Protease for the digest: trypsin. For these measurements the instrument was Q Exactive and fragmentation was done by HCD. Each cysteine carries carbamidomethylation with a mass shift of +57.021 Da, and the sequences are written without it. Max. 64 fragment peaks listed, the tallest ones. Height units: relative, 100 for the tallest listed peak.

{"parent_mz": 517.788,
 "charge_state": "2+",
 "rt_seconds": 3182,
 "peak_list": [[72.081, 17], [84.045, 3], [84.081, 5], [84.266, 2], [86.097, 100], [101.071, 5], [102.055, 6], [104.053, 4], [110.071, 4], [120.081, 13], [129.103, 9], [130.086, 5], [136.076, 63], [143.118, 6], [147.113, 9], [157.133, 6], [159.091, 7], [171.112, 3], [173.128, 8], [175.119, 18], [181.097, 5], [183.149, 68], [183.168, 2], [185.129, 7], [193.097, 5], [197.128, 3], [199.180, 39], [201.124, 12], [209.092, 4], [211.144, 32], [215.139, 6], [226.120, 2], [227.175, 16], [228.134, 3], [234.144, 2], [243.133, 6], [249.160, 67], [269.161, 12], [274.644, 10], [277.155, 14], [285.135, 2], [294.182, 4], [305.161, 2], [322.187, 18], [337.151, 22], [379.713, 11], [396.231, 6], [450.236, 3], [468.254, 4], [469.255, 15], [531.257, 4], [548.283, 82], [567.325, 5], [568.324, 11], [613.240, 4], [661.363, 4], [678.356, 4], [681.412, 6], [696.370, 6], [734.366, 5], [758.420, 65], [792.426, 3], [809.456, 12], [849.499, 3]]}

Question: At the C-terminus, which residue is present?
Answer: That is arginine (R).

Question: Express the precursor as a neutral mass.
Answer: Using (m/z − 1.00728) × 2, the mass is 1033.561 Da.

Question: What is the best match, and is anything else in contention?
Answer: YLPIPEFR
How sure: confident

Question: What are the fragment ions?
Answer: 84.045 (imm(E-H2O)), 86.097 (imm(L/I)), 102.055 (imm(E)), 120.081 (imm(F)), 136.076 (imm(Y)), 175.119 (y1), 183.149 (LP-CO internal), 211.144 (LP internal), 249.160 (a2), 274.644 (y4++), 277.155 (b2), 305.161 (y2-NH3), 322.187 (y2), 379.713 (y6++), 531.257 (y4-NH3), 548.283 (y4), 661.363 (y5), 758.420 (y6)

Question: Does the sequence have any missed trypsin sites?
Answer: No.

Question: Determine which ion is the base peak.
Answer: m/z 86.097 is labelled imm(L/I), which refers to the immonium ion of leucine or isoleucine.